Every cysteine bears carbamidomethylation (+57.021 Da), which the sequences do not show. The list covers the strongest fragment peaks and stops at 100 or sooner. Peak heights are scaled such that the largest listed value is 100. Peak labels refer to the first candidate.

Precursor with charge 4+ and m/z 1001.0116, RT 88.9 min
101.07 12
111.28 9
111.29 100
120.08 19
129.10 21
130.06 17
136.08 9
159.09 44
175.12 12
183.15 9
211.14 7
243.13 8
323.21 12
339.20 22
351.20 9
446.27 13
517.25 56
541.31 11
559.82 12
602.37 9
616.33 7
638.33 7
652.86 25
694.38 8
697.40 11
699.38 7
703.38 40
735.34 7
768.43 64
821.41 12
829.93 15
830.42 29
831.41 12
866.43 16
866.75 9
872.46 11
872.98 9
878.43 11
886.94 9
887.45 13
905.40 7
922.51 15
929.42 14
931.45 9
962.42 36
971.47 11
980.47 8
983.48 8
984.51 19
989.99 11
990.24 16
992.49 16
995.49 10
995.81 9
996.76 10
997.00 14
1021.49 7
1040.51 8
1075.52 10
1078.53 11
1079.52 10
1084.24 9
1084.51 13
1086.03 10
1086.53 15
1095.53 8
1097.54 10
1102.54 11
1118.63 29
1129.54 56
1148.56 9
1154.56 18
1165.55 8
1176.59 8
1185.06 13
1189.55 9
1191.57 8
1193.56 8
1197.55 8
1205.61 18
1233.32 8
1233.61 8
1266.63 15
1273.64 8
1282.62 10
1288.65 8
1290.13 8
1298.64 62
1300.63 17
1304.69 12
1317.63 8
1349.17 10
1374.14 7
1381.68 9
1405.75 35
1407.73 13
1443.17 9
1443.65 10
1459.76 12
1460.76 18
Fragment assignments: 101.07 [imm(Q)] | 159.09 [imm(W)] | 175.12 [y1] | 183.15 [int. PI-CO] | 211.14 [int. PI] | 339.20 [int. PIQ] | 351.20 [int. PGPV] | 517.25 [y4] | 541.31 [b5] | 559.82 [b12^2] | 616.33 [y5] | 638.33 [int. PGPVWT] | 652.86 [b13^2] | 694.38 [b14-H2O^2] | 697.40 [b7] | 703.38 [b14^2] | 768.43 [b8] | 905.40 [y7] | 922.51 [b10] | 929.42 [y16-NH3^2] | 962.42 [y8] | 996.76 [parent-NH3^4] | 997.00 [parent-NH3^4 M+1] | 1075.52 [y9] | 1078.53 [y29^3] | 1097.54 [y20-CH4SO^2] | 1118.63 [b12] | 1129.54 [y20^2] | 1185.06 [y21-NH3^2] | 1189.55 [y10] | 1193.56 [y21^2] | 1290.13 [y23-NH3^2] | 1298.64 [y23^2] | 1304.69 [b13] | 1349.17 [y24^2] | 1405.75 [b14]
Suggested sequence: GIRVN[Deamidated]GVAPGPVWTPIQPASKPAEM[Oxidation]IQNLGCEVPMNR, favoured, 80%

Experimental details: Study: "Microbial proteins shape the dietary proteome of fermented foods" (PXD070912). Recorded for this sample: material: tempeh; extract: SDS lysate, S-Trap tryptic peptides. Proteolytic enzyme: trypsin. Acquisition details: instrument Orbitrap Exploris 480, fragmentation HCD.